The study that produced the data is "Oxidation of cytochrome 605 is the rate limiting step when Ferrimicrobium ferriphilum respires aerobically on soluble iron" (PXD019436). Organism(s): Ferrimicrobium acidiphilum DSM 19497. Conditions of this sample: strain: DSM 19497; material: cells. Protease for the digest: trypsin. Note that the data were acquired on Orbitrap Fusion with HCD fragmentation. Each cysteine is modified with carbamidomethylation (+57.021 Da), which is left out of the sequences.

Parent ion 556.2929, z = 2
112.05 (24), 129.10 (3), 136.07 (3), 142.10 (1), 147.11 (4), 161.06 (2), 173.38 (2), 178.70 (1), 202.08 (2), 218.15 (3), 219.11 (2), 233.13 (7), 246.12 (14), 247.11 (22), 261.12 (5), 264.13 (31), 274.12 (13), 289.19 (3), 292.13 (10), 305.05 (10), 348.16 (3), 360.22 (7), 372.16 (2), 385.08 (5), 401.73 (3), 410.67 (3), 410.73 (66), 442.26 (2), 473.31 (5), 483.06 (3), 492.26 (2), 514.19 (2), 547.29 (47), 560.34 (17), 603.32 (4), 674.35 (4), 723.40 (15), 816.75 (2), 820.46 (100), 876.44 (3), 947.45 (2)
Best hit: QYPYSIAAAK
Match confidence: near certain
Modified residues: none; Chemical formula: C52H78N12O15; Precursor mass error: +0.3 ppm; Intensity explained: 77%; Backbone bonds with an ion: 9 of 9; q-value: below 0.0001; Source protein: Bacterial extracellular solute-binding protein (FEAC_09250, A0A0D8FVB3); Protein positions: 402-411; Measured neutral mass: 1110.571 Da; Termini: one end was not made by the enzyme; Order not fixed by the main ion series: none
Fragment ions:
mz,ion
129.10,y1-18
136.07,imm(Y)
147.11,y1
218.15,y2
233.13,internal YP-28
261.12,internal YP
264.13,a2
274.12,b2-18
289.19,y3
292.13,b2
348.16,internal PYS
360.22,y4
372.16,b3-17
401.73,y8-18(2+)
410.73,y8(2+)
473.31,y5
492.26,y9(2+)
547.29,precursor-18(2+)
560.34,y6
723.40,y7
820.46,y8
876.44,b8-18
947.45,b9-18